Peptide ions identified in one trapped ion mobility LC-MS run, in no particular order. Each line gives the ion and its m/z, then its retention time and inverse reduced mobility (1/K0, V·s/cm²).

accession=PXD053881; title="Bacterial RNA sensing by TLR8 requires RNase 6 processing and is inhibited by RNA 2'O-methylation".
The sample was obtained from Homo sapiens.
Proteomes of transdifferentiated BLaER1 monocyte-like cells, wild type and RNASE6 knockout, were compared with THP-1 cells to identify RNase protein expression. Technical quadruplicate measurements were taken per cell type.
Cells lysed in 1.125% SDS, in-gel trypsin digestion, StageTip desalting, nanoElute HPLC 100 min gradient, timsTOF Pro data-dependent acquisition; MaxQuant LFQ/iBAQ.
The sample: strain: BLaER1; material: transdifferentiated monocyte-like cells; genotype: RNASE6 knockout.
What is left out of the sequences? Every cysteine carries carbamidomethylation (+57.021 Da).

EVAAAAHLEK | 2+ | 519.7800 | 9.2 min | 0.892
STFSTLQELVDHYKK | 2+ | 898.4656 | 71.0 min | 1.163
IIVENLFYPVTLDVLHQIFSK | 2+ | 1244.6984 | 95.2 min | 1.366
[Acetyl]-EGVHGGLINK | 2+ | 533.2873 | 17.4 min | 0.860
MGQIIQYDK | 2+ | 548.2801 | 30.2 min | 0.870
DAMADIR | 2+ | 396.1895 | 12.4 min | 0.769
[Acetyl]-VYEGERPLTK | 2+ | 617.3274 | 24.4 min | 0.913
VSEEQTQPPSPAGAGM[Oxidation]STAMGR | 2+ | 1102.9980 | 28.2 min | 1.181
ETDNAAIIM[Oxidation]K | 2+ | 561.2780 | 14.9 min | 0.880
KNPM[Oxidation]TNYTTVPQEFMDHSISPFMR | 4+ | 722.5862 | 75.2 min | 0.943
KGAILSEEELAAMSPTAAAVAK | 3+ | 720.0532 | 67.9 min | 0.913
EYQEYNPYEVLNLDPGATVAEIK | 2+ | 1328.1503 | 85.9 min | 1.318
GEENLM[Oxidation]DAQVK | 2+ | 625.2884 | 14.8 min | 0.908
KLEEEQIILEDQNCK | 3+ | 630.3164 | 38.9 min | 0.852
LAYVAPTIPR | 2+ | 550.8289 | 49.6 min | 0.870
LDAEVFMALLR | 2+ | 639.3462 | 90.3 min | 0.907
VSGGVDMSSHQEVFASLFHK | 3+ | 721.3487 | 66.4 min | 0.973
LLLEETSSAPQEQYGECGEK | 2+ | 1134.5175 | 48.3 min | 1.205